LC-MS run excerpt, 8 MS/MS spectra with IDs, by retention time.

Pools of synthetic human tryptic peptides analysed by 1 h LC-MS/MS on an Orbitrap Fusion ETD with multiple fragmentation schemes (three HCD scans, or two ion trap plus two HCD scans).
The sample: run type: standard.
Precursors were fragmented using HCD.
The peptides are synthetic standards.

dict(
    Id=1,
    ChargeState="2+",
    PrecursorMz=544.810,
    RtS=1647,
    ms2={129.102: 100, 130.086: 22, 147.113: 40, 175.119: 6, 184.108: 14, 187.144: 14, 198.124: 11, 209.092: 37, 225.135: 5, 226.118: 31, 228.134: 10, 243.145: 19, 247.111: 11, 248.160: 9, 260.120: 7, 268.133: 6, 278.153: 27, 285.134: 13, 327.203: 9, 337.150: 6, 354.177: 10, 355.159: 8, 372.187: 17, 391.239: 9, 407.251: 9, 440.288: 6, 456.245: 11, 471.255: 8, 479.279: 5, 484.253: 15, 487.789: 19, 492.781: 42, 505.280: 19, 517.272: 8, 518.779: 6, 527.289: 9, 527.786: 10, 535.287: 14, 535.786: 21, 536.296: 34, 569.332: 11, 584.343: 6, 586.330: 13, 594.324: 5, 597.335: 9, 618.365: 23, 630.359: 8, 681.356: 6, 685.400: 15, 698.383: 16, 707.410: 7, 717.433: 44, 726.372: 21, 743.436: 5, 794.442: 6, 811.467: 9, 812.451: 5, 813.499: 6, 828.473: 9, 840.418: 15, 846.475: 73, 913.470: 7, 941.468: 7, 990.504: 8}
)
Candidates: {"NKEVINIMK": "confident, 99%"}
Molecular formula: C47H85N13O14S | Theoretical neutral mass: 1087.6060 Da | Cleavages seen: 8 of 8
What each peak is: 129.102 is y1-H2O+ | 130.086 is y1-NH3+ | 147.113 is y1+ | 225.135 is b2-H2O+ | 226.118 is b2-NH3+ | 228.134 is internal IN | 243.145 is b2+ | 278.153 is y2+ | 327.203 is internal VIN | 354.177 is b3-H2O+ | 355.159 is b3-NH3+ | 372.187 is b3+ | 391.239 is y3+ | 440.288 is internal VINI | 456.245 is internal EVIN | 471.255 is b4+ | 479.279 is y8-NH3++ | 487.789 is y8++ | 505.280 is y4+ | 536.296 is p-NH3++ | 584.343 is b5+ | 618.365 is y5+ | 681.356 is b6-NH3+ | 698.383 is b6+ | 717.433 is y6+ | 794.442 is b7-NH3+ | 811.467 is b7+ | 828.473 is y7-H2O+ | 846.475 is y7+

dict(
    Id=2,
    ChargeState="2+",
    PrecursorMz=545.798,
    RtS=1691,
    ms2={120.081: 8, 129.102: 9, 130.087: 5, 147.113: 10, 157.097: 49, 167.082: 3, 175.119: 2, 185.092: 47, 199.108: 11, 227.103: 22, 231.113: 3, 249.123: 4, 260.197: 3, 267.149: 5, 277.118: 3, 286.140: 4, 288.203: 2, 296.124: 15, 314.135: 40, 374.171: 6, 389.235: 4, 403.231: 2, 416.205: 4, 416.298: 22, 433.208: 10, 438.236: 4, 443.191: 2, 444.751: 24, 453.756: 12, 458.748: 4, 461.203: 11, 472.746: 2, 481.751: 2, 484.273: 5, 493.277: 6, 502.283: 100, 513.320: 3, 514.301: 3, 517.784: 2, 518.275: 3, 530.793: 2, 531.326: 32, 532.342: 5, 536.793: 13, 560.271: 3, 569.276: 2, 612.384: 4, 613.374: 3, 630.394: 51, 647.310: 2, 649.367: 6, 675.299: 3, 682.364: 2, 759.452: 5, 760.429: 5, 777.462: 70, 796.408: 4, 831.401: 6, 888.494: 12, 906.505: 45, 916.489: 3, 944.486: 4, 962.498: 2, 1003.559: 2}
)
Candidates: {"SPEFVDRLK": "confident, 99%"}
Molecular formula: C49H79N13O15 | Theoretical neutral mass: 1089.5819 Da | Cleavages seen: 8 of 8
What each peak is: 120.081 is F immonium | 129.102 is y1-H2O+ | 130.087 is y1-NH3+ | 147.113 is y1+ | 157.097 is a2+ | 167.082 is b2-H2O+ | 185.092 is b2+ | 199.108 is internal PE-CO | 227.103 is internal PE | 249.123 is internal EF-CO | 260.197 is y2+ | 277.118 is internal EF | 286.140 is a3+ | 296.124 is b3-H2O+ | 314.135 is b3+ | 374.171 is internal PEF | 389.235 is y6++ | 416.205 is b7++ | 416.298 is y3+ | 433.208 is a4+ | 443.191 is b4-H2O+ | 444.751 is y7-H2O++ | 453.756 is y7++ | 461.203 is b4+ | 472.746 is b8++ | 493.277 is y8-H2O++ | 502.283 is y8++ | 513.320 is y4-H2O+ | 514.301 is y4-NH3+ | 518.275 is internal FVDR | 531.326 is y4+ | 536.793 is p-H2O++ | 560.271 is b5+ | 612.384 is y5-H2O+ | 613.374 is y5-NH3+ | 630.394 is y5+ | 675.299 is b6+ | 759.452 is y6-H2O+ | 760.429 is y6-NH3+ | 777.462 is y6+ | 831.401 is b7+ | 888.494 is y7-H2O+ | 906.505 is y7+ | 916.489 is a8+ | 944.486 is b8+ | 1003.559 is y8+

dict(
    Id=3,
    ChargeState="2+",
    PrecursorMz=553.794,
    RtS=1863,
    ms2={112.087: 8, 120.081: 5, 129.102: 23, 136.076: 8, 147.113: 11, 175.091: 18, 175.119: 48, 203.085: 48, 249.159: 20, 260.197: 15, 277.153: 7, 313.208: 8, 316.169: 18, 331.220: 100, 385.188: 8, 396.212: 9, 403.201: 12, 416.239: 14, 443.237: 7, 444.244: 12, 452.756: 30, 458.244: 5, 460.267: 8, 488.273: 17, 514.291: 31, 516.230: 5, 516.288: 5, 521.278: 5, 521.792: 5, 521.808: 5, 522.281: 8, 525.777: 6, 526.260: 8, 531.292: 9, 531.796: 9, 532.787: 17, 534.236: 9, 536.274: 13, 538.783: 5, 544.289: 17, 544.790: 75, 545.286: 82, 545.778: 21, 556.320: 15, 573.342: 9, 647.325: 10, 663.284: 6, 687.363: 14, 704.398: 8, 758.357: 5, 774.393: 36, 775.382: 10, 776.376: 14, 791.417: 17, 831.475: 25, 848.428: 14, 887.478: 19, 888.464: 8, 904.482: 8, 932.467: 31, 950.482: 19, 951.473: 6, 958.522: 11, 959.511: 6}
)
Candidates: {"MALSMIERR": "confident, 99%"}
Molecular formula: C45H83N15O13S2 | Theoretical neutral mass: 1105.5736 Da | Cleavages seen: 8 of 8
What each peak is: 112.087 is R-NH3 immonium | 175.091 is a2+ | 175.119 is y1+ | 203.085 is b2+ | 313.208 is y2-H2O+ | 316.169 is b3+ | 331.220 is y2+ | 385.188 is b4-H2O+ | 396.212 is y6++ | 403.201 is b4+ | 443.237 is y3-NH3+ | 444.244 is y7-NH3++ | 452.756 is y7++ | 460.267 is y3+ | 488.273 is y8++ | 516.230 is b5-H2O+ | 534.236 is b5+ | 544.790 is p-H2O++ | 545.286 is p-NH3++ | 556.320 is y4-NH3+ | 573.342 is y4+ | 647.325 is b6+ | 687.363 is y5-NH3+ | 758.357 is b7-H2O+ | 774.393 is y6-NH3+ | 776.376 is b7+ | 791.417 is y6+ | 887.478 is y7-NH3+ | 932.467 is b8+ | 958.522 is y8-NH3+

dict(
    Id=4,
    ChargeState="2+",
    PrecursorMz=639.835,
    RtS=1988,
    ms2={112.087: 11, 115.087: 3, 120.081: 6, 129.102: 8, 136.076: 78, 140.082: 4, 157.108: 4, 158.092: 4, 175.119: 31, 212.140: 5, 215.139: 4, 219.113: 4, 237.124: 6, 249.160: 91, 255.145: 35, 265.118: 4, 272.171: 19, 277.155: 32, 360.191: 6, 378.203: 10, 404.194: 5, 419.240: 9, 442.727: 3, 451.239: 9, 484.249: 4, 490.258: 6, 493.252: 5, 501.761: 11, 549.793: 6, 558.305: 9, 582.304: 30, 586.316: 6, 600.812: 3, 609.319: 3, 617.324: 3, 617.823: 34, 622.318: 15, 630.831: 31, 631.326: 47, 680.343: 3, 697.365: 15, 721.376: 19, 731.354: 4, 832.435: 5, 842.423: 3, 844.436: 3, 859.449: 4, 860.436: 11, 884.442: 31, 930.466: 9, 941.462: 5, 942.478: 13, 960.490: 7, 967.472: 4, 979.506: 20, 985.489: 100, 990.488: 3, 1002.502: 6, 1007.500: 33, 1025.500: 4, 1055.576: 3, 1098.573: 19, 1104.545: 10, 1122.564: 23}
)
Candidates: {"YLTYRYFPR": "confident, 99%"}
Molecular formula: C63H87N15O14 | Theoretical neutral mass: 1277.6557 Da | Cleavages seen: 7 of 8
What each peak is: 112.087 is R-NH3 immonium | 120.081 is F immonium | 136.076 is Y immonium | 157.108 is y1-H2O+ | 158.092 is y1-NH3+ | 175.119 is y1+ | 215.139 is internal LT | 237.124 is internal TY-CO | 249.160 is a2+ | 255.145 is y2-NH3+ | 265.118 is internal TY | 272.171 is y2+ | 277.155 is b2+ | 360.191 is b3-H2O+ | 378.203 is b3+ | 419.240 is y3+ | 442.727 is y6-NH3++ | 451.239 is y6++ | 493.252 is y7-NH3++ | 501.761 is y7++ | 549.793 is y8-NH3++ | 558.305 is y8++ | 582.304 is y4+ | 630.831 is p-H2O++ | 631.326 is p-NH3++ | 680.343 is b5-NH3+ | 697.365 is b5+ | 721.376 is y5-NH3+ | 832.435 is a6+ | 842.423 is b6-H2O+ | 860.436 is b6+ | 884.442 is y6-NH3+ | 979.506 is a7+ | 985.489 is y7-NH3+ | 1007.500 is b7+ | 1098.573 is y8-NH3+ | 1104.545 is b8+

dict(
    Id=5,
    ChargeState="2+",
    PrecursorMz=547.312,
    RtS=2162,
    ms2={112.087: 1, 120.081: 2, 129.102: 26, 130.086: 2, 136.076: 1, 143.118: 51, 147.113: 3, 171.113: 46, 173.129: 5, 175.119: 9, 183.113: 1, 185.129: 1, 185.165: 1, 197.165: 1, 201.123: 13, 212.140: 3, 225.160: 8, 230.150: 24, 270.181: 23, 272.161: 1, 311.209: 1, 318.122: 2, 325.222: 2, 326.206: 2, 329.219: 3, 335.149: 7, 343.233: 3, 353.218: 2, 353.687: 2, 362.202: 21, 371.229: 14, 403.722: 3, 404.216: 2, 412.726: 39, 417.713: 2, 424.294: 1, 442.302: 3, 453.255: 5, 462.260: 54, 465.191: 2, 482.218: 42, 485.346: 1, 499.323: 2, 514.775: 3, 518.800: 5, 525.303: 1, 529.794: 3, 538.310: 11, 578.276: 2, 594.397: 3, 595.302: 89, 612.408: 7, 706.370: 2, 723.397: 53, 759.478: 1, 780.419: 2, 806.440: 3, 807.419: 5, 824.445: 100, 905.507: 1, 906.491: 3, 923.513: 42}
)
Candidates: {"GIVTKLFC[Carbamidomethyl]R": "confident, 99%"}
Molecular formula: C49H84N14O12S | Theoretical neutral mass: 1092.6114 Da | Cleavages seen: 8 of 8
What each peak is: 112.087 is R-NH3 immonium | 120.081 is F immonium | 143.118 is a2+ | 171.113 is b2+ | 173.129 is internal VT-CO | 175.119 is y1+ | 183.113 is internal VT-H2O | 201.123 is internal VT | 212.140 is internal TK-H2O | 230.150 is internal TK | 270.181 is b3+ | 311.209 is internal VTK-H2O | 318.122 is y2-NH3+ | 329.219 is internal VTK | 335.149 is y2+ | 343.233 is a4+ | 353.218 is b4-H2O+ | 353.687 is y5-NH3++ | 362.202 is y5++ | 371.229 is b4+ | 403.722 is y6-H2O++ | 404.216 is y6-NH3++ | 412.726 is y6++ | 442.302 is internal IVTK | 453.255 is y7-H2O++ | 462.260 is y7++ | 465.191 is y3-NH3+ | 482.218 is y3+ | 499.323 is b5+ | 518.800 is y8++ | 538.310 is p-H2O++ | 578.276 is y4-NH3+ | 594.397 is b6-H2O+ | 595.302 is y4+ | 612.408 is b6+ | 706.370 is y5-NH3+ | 723.397 is y5+ | 759.478 is b7+ | 806.440 is y6-H2O+ | 807.419 is y6-NH3+ | 824.445 is y6+ | 905.507 is y7-H2O+ | 906.491 is y7-NH3+ | 923.513 is y7+

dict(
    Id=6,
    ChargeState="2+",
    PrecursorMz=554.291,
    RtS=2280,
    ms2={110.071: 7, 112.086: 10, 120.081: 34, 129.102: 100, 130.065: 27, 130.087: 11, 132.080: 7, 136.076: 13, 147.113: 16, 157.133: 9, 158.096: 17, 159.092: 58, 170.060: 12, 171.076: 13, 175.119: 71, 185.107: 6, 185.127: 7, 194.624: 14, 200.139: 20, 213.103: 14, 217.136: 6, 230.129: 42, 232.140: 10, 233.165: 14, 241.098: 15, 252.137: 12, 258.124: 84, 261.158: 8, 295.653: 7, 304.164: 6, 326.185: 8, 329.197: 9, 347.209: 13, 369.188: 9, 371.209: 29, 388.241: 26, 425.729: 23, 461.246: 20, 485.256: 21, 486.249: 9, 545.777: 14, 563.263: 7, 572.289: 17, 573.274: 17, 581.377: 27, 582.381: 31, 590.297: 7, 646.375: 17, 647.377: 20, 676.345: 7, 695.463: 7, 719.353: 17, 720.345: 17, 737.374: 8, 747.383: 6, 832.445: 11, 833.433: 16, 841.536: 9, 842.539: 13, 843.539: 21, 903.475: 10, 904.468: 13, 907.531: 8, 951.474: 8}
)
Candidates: {"WALFSDGRR": "confident, 99%"}
Molecular formula: C50H74N16O13 | Theoretical neutral mass: 1106.5621 Da | Cleavages seen: 7 of 8
What each peak is: 112.086 is R-NH3 immonium | 120.081 is F immonium | 157.133 is internal AL-CO | 159.092 is W immonium | 175.119 is y1+ | 185.127 is internal AL | 230.129 is a2+ | 233.165 is internal LF-CO | 252.137 is y4++ | 258.124 is b2+ | 261.158 is internal LF | 295.653 is y5++ | 369.188 is y6++ | 371.209 is b3+ | 388.241 is y3+ | 425.729 is y7++ | 461.246 is y8++ | 485.256 is y4-H2O+ | 545.777 is p-NH3++ | 572.289 is y5-H2O+ | 573.274 is y5-NH3+ | 590.297 is y5+ | 719.353 is y6-H2O+ | 737.374 is y6+ | 832.445 is y7-H2O+ | 833.433 is y7-NH3+ | 903.475 is y8-H2O+ | 904.468 is y8-NH3+

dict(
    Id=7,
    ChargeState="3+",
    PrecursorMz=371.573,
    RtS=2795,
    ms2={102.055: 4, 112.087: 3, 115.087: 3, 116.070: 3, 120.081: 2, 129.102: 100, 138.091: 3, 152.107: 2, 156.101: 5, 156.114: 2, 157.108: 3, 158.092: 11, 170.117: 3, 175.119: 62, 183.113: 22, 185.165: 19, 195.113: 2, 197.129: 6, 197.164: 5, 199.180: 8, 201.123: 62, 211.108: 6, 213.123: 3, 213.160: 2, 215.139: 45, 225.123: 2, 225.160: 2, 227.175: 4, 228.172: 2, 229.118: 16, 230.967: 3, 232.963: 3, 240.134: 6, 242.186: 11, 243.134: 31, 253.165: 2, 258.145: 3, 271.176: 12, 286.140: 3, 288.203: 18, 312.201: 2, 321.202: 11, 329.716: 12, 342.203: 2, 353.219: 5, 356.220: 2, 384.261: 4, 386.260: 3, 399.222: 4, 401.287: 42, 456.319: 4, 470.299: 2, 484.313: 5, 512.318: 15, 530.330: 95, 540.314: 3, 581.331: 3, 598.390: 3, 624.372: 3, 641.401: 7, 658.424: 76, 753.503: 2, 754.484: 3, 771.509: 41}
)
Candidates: {"LEVLKELLR": "confident, 99%"}
Molecular formula: C51H93N13O14 | Theoretical neutral mass: 1111.6965 Da | Cleavages seen: 7 of 8
What each peak is: 102.055 is E immonium | 112.087 is R-NH3 immonium | 157.108 is y1-H2O+ | 158.092 is y1-NH3+ | 175.119 is y1+ | 185.165 is internal VL-CO | 199.180 is internal LL-CO | 201.123 is internal EV-CO | 211.108 is internal EV-H2O | 213.160 is internal VL | 215.139 is a2+ | 225.123 is b2-H2O+ | 227.175 is internal LL | 229.118 is internal EV | 240.134 is internal KE-H2O | 242.186 is internal LK | 243.134 is b2+ | 258.145 is internal KE | 271.176 is y2-NH3+ | 288.203 is y2+ | 321.202 is y5-NH3++ | 329.716 is y5++ | 342.203 is b3+ | 356.220 is internal ELL | 384.261 is y3-NH3+ | 386.260 is y6++ | 401.287 is y3+ | 470.299 is internal EVLK | 484.313 is internal LKEL | 512.318 is y4-H2O+ | 530.330 is y4+ | 641.401 is y5-NH3+ | 658.424 is y5+ | 753.503 is y6-H2O+ | 754.484 is y6-NH3+ | 771.509 is y6+

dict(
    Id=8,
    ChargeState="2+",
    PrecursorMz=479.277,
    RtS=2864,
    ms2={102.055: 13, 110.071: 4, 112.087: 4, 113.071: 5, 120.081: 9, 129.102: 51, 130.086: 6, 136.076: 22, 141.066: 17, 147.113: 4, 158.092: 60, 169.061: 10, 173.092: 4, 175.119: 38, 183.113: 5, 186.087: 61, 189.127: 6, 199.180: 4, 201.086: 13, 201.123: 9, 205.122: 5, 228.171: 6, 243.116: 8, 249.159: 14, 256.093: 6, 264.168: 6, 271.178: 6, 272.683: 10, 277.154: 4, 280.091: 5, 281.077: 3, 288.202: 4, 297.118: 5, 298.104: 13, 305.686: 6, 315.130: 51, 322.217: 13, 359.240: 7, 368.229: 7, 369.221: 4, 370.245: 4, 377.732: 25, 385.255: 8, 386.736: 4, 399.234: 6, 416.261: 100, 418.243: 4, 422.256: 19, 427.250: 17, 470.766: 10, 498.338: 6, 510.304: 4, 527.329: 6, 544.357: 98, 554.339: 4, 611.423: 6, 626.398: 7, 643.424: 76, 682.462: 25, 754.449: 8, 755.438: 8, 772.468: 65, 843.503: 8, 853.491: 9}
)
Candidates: {"NAEVKGALR": "confident, 99%"}
Molecular formula: C40H72N14O13 | Theoretical neutral mass: 956.5403 Da | Cleavages seen: 8 of 8
What each peak is: 102.055 is E immonium | 112.087 is R-NH3 immonium | 158.092 is a2+ | 169.061 is b2-NH3+ | 173.092 is internal AE-CO | 175.119 is y1+ | 186.087 is b2+ | 201.086 is internal AE | 228.171 is internal VK | 264.168 is y5-NH3++ | 271.178 is y2-NH3+ | 272.683 is y5++ | 288.202 is y2+ | 297.118 is b3-H2O+ | 298.104 is b3-NH3+ | 315.130 is b3+ | 322.217 is y6++ | 359.240 is y3+ | 370.245 is internal KGAL | 377.732 is y7-H2O++ | 386.736 is y7++ | 399.234 is y4-NH3+ | 416.261 is y4+ | 422.256 is y8++ | 470.766 is p-NH3++ | 527.329 is y5-NH3+ | 544.357 is y5+ | 626.398 is y6-NH3+ | 643.424 is y6+ | 754.449 is y7-H2O+ | 755.438 is y7-NH3+ | 772.468 is y7+ | 843.503 is y8+